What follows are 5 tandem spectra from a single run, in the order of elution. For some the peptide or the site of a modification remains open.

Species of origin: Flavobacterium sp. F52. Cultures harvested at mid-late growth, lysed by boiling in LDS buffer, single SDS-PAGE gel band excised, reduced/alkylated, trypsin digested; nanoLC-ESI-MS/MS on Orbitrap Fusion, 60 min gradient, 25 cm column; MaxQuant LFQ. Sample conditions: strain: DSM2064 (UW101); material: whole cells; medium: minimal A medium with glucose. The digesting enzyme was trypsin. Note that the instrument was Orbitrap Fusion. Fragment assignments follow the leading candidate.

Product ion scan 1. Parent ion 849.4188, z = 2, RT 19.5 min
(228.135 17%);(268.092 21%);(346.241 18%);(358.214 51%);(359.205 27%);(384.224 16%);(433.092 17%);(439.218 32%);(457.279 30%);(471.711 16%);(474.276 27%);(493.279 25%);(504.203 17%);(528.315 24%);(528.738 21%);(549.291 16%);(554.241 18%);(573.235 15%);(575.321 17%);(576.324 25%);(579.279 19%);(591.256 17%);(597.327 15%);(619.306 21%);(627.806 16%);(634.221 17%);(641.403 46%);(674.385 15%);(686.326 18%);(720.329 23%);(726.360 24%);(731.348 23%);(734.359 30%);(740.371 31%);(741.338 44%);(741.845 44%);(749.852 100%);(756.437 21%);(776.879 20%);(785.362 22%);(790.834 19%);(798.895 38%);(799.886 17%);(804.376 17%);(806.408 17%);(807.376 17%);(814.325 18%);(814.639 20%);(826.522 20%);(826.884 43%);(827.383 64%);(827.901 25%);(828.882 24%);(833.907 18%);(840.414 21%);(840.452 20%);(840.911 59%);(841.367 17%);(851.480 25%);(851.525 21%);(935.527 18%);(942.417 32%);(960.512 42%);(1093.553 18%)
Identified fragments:
439.218 → y3
554.241 → y4
942.417 → y7
471.711 → y7^2
798.895 → y13^2
358.214 → b3
457.279 → b4
528.315 → b5
641.403 → b6
756.437 → b7
840.414 → precursor-18^2
840.911 → precursor-17^2
Candidates:
1. TKQVALN(deam)PQYDYEK 60%

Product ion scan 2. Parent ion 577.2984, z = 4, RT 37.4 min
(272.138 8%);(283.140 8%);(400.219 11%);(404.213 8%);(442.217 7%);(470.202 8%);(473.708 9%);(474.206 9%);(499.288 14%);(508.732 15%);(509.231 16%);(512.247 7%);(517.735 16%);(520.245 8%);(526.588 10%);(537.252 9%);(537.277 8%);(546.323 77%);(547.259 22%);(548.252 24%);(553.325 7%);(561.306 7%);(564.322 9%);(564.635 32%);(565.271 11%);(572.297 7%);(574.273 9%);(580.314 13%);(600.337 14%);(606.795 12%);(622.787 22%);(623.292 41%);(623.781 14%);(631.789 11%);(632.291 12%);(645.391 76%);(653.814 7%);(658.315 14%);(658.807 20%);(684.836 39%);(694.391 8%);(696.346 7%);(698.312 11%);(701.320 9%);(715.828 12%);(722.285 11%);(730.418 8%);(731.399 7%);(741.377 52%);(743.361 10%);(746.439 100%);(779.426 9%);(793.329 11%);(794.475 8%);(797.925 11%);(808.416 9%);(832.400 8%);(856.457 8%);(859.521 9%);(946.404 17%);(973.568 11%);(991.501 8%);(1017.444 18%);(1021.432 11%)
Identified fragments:
546.323 → y5
645.391 → y6
746.439 → y7
859.521 → y8
973.568 → y9
580.314 → y11^2
565.271 → b5
283.140 → b5^2
517.735 → b9^2
574.273 → b10^2
631.789 → b11^2
547.259 → b5-18
548.252 → b5-17
946.404 → b8-17
473.708 → b8-17^2
1017.444 → b9-17
508.732 → b9-18^2
622.787 → b11-18^2
537.277 → a5
400.219 → internal ANLT
470.202 → internal PWDA
698.312 → internal PWDALD
474.206 → b8-17^2+i
509.231 → b9-18^2+i
632.291 → b11^2+i
Candidates:
1. QLN(deam)AHPWDALDANLTVGDKVK 90%
Mods: deamidation on N3; Error: -2.5 ppm; Bonds covered: 9 of 20; Order not shown by the fragments: Q1-H5, P6-A9, G17-K21

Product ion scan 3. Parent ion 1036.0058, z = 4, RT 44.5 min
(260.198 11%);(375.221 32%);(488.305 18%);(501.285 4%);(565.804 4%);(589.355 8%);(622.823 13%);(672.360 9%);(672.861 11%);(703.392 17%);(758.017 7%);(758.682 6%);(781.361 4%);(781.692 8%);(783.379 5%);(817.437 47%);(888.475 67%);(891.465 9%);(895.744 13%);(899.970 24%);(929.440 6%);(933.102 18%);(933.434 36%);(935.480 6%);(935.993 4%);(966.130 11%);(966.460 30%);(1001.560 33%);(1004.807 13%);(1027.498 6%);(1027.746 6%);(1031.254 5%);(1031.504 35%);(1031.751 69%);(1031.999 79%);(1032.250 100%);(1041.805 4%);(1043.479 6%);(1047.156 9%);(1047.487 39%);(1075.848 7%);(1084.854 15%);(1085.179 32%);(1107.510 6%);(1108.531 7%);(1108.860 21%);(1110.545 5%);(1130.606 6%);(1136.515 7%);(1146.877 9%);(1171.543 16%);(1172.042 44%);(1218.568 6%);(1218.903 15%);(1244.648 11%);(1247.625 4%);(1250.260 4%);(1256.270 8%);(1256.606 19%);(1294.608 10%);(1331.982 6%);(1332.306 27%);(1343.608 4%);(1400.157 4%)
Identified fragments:
260.198 → y2
375.221 → y3
488.305 → y4
589.355 → y5
703.392 → y6
817.437 → y7
888.475 → y8
1001.560 → y9
501.285 → y9^2
1130.606 → y10
565.804 → y10^2
1244.648 → y11
622.823 → y11^2
672.360 → y12^2
899.970 → y16^2
935.480 → y17^2
783.379 → b13^2
1043.479 → b17^2
1136.515 → b18^2
758.017 → b18^3
1172.042 → b19^2
781.692 → b19^3
895.744 → b22^3
933.434 → b23^3
966.460 → b24^3
1047.487 → b26^3
1085.179 → b27^3
1108.860 → b28^3
1146.877 → b29^3
1218.568 → b31^3
1256.270 → b32^3
1294.608 → b33^3
1332.306 → b34^3
891.465 → y16-17^2
1256.606 → b11-17
1031.504 → precursor-18^4
1031.751 → precursor-17^4
672.861 → y12^2+i
1031.999 → precursor-17^4+i
1032.250 → precursor-17^4+2i
1218.903 → b31^3+i
Candidates:
1. TLRPYDDKGNLEYYQN(deam)NWAPMNIVNELANNTLDIK 30%
2. TLRPYDDKGNLEYYQNN(deam)WAPMNIVNELANNTLDIK 25%
3. TLRPYDDKGNLEYYQ(deam)NNWAPMNIVNELANNTLDIK 20%
4. TLRPYDDKGN(deam)LEYYQNNWAPMNIVNELANNTLDIK 15%
The doubt is over which residue is modified.

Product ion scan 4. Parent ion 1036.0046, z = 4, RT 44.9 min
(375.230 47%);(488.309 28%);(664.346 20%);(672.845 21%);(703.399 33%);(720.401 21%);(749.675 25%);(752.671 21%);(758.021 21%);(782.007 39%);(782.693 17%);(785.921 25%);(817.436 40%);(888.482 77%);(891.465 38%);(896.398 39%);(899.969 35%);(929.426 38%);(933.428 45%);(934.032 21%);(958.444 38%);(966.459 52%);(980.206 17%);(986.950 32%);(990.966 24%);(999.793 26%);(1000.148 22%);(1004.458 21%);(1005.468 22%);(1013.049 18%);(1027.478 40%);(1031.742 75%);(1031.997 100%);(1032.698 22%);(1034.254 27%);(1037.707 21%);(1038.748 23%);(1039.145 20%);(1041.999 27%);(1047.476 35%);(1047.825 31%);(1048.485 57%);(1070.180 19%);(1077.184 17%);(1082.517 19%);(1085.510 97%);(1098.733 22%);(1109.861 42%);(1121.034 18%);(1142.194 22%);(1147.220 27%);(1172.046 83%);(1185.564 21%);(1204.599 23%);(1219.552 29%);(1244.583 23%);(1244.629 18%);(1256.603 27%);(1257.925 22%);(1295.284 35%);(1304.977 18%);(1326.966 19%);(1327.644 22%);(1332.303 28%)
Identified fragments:
375.230 → y3
488.309 → y4
703.399 → y6
817.436 → y7
888.482 → y8
1244.629 → y11
785.921 → y14^2
899.969 → y16^2
929.426 → b15^2
758.021 → b18^3
1172.046 → b19^2
933.428 → b23^3
966.459 → b24^3
1004.458 → b25^3
1047.476 → b26^3
1332.303 → b34^3
720.401 → y13-17^2
891.465 → y16-17^2
1256.603 → b11-18
1031.742 → precursor-17^4
1031.997 → precursor-17^4+i
Candidates:
1. TLRPYDDKGN(deam)LEYYQNNWAPMNIVNELANNTLDIK 20%
2. TLRPYDDKGNLEYYQN(deam)NWAPMNIVNELANNTLDIK 5%
3. TLRPYDDKGNLEYYQNN(deam)WAPMNIVNELANNTLDIK 5%
The doubt is over which residue is modified.

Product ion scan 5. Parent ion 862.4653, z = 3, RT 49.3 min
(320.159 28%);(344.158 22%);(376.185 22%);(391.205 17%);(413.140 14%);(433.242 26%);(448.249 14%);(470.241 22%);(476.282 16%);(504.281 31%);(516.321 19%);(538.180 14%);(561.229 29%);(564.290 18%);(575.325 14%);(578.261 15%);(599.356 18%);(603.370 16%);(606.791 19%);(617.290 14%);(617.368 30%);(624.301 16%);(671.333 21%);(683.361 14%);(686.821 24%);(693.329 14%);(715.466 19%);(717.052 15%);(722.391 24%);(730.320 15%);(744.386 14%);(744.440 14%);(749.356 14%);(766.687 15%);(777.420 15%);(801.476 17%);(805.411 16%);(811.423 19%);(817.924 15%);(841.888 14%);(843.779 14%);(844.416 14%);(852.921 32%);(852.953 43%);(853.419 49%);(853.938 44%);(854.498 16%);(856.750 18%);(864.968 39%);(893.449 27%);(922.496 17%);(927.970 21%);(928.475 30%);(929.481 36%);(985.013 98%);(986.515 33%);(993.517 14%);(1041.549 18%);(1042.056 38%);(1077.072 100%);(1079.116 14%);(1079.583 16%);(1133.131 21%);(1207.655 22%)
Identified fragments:
811.423 → y15^2
928.475 → y17^2
985.013 → y18^2
1041.549 → y19^2
1077.072 → y20^2
320.159 → b3
433.242 → b4
504.281 → b5
617.368 → b6
801.476 → b8
599.356 → b6-18
476.282 → a5
1042.056 → y19^2+i
Candidates:
1. TAFIALLAYADGEKTYIIAQN(deam)GLK 85%
Mods: deamidation on N21; Error: -1.8 ppm; Bonds covered: 7 of 23; Order not shown by the fragments: T1-F3, A10-K24